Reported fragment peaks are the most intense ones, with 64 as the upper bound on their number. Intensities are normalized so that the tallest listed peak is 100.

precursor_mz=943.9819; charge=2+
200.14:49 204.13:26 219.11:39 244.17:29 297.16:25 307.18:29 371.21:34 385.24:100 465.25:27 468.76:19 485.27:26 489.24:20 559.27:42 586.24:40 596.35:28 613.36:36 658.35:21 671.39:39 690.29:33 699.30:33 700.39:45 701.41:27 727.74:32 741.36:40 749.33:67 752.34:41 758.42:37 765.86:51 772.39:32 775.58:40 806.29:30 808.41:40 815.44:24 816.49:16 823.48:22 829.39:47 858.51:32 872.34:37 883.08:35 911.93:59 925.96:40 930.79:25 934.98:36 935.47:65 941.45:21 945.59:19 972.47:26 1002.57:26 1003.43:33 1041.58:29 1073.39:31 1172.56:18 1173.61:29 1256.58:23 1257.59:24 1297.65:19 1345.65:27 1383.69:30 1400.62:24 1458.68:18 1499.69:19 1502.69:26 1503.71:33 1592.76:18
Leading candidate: [Carbamidomethyl]-TLLTGDGGGEATGSPLAQGK, 0.40
Precursor neutral mass: 1885.949 Da
Peak assignments: {"204.13": "y2", "613.36": "y6", "700.39": "y7", "465.25": "y10++", "1172.56": "y13", "1502.69": "y17", "808.41": "y18++", "385.24": "b3", "658.35": "b6", "772.39": "b8", "829.39": "b9", "596.35": "y6-NH3", "1256.58": "b14-H2O", "244.17": "a2", "934.98": "precursor-H2O++", "935.47": "precursor-NH3++", "1257.59": "b14-H2O M+1"}

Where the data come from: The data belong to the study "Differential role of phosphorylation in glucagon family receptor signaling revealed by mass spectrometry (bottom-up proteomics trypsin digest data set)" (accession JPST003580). The biological source of the sample is Homo sapiens. Conditions of this sample: strain: FreeStyle 293-F; material: cells; treatment: vehicle (DMSO); time: 10 min. Digestion protease: trypsin.